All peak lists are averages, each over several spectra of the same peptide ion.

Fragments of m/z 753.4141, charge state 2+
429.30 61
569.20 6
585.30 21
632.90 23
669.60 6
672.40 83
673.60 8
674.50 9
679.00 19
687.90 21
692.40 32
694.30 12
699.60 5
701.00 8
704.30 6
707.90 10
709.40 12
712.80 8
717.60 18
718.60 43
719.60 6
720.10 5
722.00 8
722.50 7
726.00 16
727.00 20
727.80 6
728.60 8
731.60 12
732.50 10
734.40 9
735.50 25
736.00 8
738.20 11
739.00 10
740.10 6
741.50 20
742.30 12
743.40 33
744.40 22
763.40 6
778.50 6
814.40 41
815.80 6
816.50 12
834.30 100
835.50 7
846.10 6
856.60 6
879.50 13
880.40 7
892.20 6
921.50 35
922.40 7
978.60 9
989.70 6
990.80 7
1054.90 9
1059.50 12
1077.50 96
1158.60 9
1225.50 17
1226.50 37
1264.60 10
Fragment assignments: y4+ (429.30); y6+ +GV (585.30); y7+ +S (672.40); y8+ +A (743.40); y9+ +A (814.40); y13+ (1158.60); b7+ (692.40); b8+ +A (763.40); b9+ +A (834.30); b10+ +S (921.50); b11+ +G (978.60); b12+ +V (1077.50); b12-H2O+ (1059.50); y7+ 13C (673.60); b10+ 13C (922.40)
Peptide: YAISSAVAASGVPSLL
Assignment confidence: 0.90
Molecular formula: C68H112N16O22
Taxon: Schizosaccharomyces pombe
Order not fixed by the main ion series: Y1-I3, S4-V7, P13-L16

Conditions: Derived from Schizosaccharomyces pombe. Fragmentation = CID. MS2 resolution: low (0.5 m/z tolerance).